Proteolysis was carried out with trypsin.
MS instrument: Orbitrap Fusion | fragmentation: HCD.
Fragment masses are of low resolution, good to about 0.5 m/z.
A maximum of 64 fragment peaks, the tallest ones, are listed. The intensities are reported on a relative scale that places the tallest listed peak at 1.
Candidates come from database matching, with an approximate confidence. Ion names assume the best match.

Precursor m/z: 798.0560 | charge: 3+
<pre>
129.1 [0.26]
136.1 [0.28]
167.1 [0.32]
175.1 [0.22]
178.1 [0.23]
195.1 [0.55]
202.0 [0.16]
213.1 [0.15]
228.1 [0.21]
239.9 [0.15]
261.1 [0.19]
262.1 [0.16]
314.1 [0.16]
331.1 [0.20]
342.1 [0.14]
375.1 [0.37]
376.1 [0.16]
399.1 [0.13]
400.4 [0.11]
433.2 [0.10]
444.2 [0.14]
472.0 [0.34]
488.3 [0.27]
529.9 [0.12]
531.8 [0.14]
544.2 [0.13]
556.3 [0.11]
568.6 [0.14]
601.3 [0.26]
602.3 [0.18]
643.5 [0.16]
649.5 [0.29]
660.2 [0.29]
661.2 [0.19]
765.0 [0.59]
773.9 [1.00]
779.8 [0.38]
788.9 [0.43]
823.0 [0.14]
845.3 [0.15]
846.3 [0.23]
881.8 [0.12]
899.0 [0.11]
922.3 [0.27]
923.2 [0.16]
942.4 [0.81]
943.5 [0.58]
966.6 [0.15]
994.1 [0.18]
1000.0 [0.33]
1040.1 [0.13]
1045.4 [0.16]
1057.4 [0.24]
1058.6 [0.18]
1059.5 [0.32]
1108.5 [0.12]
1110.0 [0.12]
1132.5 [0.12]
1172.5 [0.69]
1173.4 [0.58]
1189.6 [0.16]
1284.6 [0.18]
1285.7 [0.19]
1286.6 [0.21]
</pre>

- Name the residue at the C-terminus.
  R = arginine.

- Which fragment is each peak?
  y1 175.1 | y3 375.1 | y4 488.3 | y5 601.3 | y7 845.3 | y8 942.4 | y8++ 472.0 | y9 1057.4 | y10 1172.5 | y11 1285.7 | y11++ 643.5 | y13++ 765.0 | b2 228.1 | b4 444.2 | y16-H2O++ 922.3 | b6-H2O 660.2 | b8-H2O 846.3 | y8 isotope 943.5 | y9 isotope 1058.6 | y10 isotope 1173.4

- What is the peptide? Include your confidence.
  VQTDSFVSNELDDPDELILSR - very strong

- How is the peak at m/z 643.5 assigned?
  The m/z 643.5 peak is y11++, meaning the last 11 residues (LDDPDELILSR), charge 2+.

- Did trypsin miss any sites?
  No site was missed.

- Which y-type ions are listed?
  y1, y3, y4, y5, y7, y8, y9, y10, y11 and y13.

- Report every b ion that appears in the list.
  b2 and b4.